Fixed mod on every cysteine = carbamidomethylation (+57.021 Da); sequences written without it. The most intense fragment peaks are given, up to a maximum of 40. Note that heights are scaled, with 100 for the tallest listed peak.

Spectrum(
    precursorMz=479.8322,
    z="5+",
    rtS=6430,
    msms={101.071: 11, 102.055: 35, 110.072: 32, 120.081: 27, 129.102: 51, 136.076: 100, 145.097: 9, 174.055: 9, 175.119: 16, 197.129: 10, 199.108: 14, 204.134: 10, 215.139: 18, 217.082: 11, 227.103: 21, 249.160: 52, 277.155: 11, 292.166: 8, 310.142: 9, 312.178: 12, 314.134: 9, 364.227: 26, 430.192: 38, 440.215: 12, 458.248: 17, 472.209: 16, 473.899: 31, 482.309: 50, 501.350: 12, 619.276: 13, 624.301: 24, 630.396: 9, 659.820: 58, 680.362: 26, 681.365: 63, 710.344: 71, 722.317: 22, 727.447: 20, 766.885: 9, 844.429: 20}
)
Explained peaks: 175.119: y1, 312.178: y2, 472.209: y3, 619.276: y4, 310.142: y4^2, 624.301: y9^2, 659.820: y10^2, 440.215: y10^3, 710.344: y11^2, 473.899: y11^3, 766.885: y12^2, 292.166: b2, 197.129: internal LT-H2O, 199.108: internal PE-CO, 215.139: internal LT, 217.082: internal ES, 227.103: internal PE, 314.134: internal PES, 102.055: E immonium, 110.072: H immonium, 120.081: F immonium, 136.076: Y immonium
Putative IDs:
1. YKPESEELTAERITEFCHR	99%
PTMs: only the fixed ones | Formula: C103H159N29O35S | Calculated mass: 2394.1274 Da | Mass error: -1.2 ppm | Intensity explained: 55% | Measured neutral mass: 2394.125 Da

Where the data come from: The material is from Homo sapiens. Sample details: method: Q Exactive, LC-MS/MS. Proteins were cut into peptides with trypsin. Fragmentation: HCD.